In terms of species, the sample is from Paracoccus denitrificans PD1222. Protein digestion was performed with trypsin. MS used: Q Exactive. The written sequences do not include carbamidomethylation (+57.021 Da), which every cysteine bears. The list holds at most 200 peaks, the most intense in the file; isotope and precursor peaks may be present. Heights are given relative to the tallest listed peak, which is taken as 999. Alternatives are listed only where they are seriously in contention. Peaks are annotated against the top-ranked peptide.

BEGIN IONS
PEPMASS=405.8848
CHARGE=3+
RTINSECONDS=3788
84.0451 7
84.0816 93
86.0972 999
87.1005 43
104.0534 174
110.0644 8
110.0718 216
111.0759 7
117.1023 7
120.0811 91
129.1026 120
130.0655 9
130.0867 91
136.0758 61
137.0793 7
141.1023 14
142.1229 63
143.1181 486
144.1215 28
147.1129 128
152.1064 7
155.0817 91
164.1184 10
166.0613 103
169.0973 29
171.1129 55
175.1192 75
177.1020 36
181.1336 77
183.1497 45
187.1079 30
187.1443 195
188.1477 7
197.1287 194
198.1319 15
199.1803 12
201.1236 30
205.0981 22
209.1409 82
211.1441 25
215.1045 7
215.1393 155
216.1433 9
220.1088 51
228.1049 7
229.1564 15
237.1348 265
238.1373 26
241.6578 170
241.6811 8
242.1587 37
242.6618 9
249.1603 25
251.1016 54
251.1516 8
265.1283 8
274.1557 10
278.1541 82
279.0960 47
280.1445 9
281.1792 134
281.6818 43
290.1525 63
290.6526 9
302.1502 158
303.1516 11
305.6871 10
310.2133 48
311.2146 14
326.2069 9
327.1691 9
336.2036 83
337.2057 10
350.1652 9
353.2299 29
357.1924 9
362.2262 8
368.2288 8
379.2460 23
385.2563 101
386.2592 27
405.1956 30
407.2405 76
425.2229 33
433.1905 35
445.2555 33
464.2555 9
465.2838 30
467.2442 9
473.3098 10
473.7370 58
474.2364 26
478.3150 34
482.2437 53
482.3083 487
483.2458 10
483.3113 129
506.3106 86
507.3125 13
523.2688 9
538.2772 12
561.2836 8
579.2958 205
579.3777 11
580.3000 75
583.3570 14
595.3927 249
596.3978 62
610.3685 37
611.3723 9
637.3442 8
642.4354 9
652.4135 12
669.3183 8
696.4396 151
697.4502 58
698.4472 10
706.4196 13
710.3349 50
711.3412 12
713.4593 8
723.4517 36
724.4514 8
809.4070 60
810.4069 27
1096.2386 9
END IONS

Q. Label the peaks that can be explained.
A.
86.0972 → Imm-L/I
143.1181 → a2
237.1348 → VH internal
110.0718 → Imm-H
579.2958 → y5
104.0534 → Imm-M
302.1502 → PGF internal
147.1129 → y1
129.1026 → y1-H2O
84.0816 → Imm-K-NH3
155.0817 → PG internal
130.0867 → y1-NH3
120.0811 → Imm-F
506.3106 → b5
336.2036 → VHV internal
278.1541 → y2
209.1409 → VH-CO internal
580.3000 → y5 M+1
290.1525 → y5++
809.4070 → y7
473.7370 → y8++
171.1129 → b2
482.2437 → y4
710.3349 → y6
87.1005 → Imm-L/I M+1
177.1020 → GF-CO internal
433.1905 → MPGF internal
478.3150 → a5
425.2229 → y3
144.1215 → a2 M+1
810.4069 → y7 M+1
474.2364 → y8++ M+1
238.1373 → VH internal M+1
205.0981 → GF internal
507.3125 → b5 M+1
711.3412 → y6 M+1
303.1516 → PGF internal M+1
483.2458 → y4 M+1
337.2057 → VHV internal M+1
290.6526 → y5++ M+1
523.2688 → y9++
467.2442 → VHVM internal
637.3442 → b6
111.0759 → Imm-H M+1

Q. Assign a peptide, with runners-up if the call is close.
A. GIVHVMPGFMK (prob. 0.99)
Further peaks fit a co-eluting peptide: ITLPPLR/2 at m/z 405.27, with y1 175.1192, b2 215.1393, y3 385.2563, y4 482.3083, y5 595.3927, y6 696.4396